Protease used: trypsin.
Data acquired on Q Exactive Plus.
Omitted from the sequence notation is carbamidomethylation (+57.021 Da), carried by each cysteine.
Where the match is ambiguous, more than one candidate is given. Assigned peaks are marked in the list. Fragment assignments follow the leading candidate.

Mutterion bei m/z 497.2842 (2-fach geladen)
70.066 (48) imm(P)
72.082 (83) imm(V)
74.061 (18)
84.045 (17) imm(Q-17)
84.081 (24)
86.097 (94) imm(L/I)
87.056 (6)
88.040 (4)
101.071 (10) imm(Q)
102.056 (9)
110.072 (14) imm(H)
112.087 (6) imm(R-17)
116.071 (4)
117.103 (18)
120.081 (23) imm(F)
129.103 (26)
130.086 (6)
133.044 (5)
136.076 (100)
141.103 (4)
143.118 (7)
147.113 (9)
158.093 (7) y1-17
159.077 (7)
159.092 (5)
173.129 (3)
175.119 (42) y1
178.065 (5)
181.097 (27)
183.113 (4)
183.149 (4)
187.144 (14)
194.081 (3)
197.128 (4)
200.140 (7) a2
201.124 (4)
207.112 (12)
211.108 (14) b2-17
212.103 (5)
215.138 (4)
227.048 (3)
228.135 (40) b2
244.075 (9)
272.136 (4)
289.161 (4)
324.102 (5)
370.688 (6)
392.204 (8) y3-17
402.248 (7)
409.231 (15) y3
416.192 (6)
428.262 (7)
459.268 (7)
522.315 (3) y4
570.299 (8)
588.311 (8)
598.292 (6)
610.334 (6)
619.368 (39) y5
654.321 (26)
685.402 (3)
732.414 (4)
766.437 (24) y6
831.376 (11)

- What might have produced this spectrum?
  VQFPLPHR
Match probability: 0.99

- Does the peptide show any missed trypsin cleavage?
  No site was missed.